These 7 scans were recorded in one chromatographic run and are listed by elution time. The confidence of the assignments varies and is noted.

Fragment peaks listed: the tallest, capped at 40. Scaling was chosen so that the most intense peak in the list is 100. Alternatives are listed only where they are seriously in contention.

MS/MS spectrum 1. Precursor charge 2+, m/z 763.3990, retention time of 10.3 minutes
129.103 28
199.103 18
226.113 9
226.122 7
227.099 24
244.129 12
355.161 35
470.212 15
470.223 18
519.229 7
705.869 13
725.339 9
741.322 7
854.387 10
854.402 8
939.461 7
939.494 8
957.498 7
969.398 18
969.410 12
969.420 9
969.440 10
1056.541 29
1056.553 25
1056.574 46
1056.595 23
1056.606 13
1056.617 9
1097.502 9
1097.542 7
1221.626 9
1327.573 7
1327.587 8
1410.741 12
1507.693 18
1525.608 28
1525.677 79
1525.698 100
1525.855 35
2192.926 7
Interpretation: TSKDSPNKVVPEQP - 90%
Modifications: none | Precursor error: +3.3 ppm | Stretches of unproven order: T1-S5, P6-V9, P11-E12
Peaks accounted for:
226.122: y2-H2O
227.099: y2-NH3
244.129: y2
355.161: y3-H2O
470.223: y4
519.229: b5
705.869: b13^2
939.494: b9-H2O
957.498: b9
1056.574: b10
1410.741: b13

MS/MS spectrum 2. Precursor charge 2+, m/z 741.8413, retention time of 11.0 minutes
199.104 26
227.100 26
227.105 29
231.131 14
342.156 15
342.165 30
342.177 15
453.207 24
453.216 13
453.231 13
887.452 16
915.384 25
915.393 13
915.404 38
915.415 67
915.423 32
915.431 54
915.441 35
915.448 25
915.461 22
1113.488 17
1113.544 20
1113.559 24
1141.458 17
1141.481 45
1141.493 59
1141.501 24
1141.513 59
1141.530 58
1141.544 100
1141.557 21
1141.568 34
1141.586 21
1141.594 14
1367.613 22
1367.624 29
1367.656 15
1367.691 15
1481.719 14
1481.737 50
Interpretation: DRVAGESAEPEPEP - 90%
Modifications: none | Precursor error: +3.1 ppm | Stretches of unproven order: R2-E9, P10-E11, P12-E13
Peaks accounted for:
227.105: y2-H2O
342.165: y3
453.207: y4-H2O
915.415: b9
1141.513: b11
1367.613: b13
1367.656: y13

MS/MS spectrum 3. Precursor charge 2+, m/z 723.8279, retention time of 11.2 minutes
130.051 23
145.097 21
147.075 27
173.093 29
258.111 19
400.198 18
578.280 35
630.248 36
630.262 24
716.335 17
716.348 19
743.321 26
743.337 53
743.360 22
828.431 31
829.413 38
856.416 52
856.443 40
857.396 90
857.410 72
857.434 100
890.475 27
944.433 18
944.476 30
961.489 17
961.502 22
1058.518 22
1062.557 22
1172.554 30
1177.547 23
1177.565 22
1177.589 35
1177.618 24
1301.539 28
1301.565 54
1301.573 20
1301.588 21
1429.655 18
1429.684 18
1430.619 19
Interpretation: DDQRDLISNNEQ - 90%
Modifications: none | Precursor error: +2.1 ppm | Stretches of unproven order: D1-D5, S8-E11
Peaks accounted for:
130.051: y1-NH3
147.075: y1
258.111: y2-H2O
630.248: b5
743.337: b6
828.431: a7
856.416: b7

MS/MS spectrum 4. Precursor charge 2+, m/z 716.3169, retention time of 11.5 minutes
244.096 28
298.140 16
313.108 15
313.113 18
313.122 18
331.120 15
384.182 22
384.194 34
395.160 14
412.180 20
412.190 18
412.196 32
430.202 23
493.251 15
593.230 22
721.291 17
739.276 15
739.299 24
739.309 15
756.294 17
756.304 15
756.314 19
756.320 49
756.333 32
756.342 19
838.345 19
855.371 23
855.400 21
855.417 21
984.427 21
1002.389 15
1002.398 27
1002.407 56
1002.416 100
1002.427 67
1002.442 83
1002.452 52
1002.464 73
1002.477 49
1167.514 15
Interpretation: GADSVPANTENEVE - 60% or anything else - 40%
Peaks accounted for:
244.096: b3
313.113: b4-H2O
331.120: b4
412.180: b5-H2O
430.202: b5
984.427: y9-H2O
1002.442: y9
1167.514: b12-H2O

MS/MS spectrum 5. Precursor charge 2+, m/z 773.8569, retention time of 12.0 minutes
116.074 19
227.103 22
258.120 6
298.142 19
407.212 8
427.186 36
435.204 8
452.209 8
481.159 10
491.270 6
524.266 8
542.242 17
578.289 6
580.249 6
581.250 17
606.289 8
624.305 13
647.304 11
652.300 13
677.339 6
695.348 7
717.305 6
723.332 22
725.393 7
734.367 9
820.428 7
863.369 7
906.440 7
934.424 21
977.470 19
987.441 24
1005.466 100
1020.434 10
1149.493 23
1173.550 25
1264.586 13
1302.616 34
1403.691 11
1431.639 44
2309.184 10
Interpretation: GPGAPPEQEAAPAEEP - 99%
Modifications: none | Precursor error: +2.9 ppm | Stretches of unproven order: G1-A4, P5-E7, P12-A13
Peaks accounted for:
116.074: y1
227.103: y2-H2O
298.142: internal PAE
427.186: y4-H2O
452.209: internal PPEQ
542.242: y5
578.289: a7
581.250: internal PPEQE
606.289: b7
652.300: internal PPEQEA
717.305: b8-NH3
734.367: b8
863.369: b9
906.440: a10
934.424: b10
977.470: a11
987.441: b11-H2O
1005.466: b11
1149.493: y11-H2O
1173.550: b13
1264.586: y12
1302.616: b14
1431.639: b15

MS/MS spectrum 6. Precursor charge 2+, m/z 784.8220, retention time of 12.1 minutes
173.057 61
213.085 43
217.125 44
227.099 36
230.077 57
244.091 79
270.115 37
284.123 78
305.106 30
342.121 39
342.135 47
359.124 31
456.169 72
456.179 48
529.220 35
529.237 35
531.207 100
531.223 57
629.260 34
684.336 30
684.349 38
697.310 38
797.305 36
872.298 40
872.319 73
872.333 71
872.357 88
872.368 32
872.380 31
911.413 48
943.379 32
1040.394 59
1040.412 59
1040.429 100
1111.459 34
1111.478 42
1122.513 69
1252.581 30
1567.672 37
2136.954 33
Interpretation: DGAVDAPAPDEPEGGDG - 99%
Modifications: none | Precursor error: +1.3 ppm | Stretches of unproven order: D1-G2, V4-D5, P9-E11, P12-E13, G14-G17
Peaks accounted for:
173.057: b2
230.077: y3-H2O
244.091: b3
284.123: internal DAP
305.106: y4
342.135: internal PDE
359.124: internal EGGD
456.169: internal PEGGD
529.220: b6
531.207: y6
697.310: b8
872.333: y9
943.379: y10
1040.412: y11
1111.459: y12

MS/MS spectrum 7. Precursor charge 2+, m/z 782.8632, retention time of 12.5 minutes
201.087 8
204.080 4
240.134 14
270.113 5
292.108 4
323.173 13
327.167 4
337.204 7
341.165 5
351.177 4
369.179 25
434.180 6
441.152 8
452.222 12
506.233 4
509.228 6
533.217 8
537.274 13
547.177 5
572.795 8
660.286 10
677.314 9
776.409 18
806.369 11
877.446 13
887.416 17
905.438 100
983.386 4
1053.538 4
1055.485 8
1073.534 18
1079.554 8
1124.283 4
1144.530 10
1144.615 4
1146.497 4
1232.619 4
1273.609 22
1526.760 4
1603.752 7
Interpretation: VPGPAEGPAEPAAEASD - 90%
Modifications: none | Precursor error: +4.2 ppm | Stretches of unproven order: V1-A9, P11-A12, A13-E14, A15-D17
Peaks accounted for:
201.087: internal AE
240.134: internal PAA
292.108: y3
323.173: internal PGPA
369.179: internal AEPA
452.222: internal PGPAE
537.274: internal PAEPAA
660.286: y7
776.409: b9
877.446: a10
887.416: b10-H2O
905.438: b10
1073.534: b12
1273.609: b14

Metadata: Organism(s): Homo sapiens. Peptides analyzed as is, no protease digest. Run on TripleTOF 5600.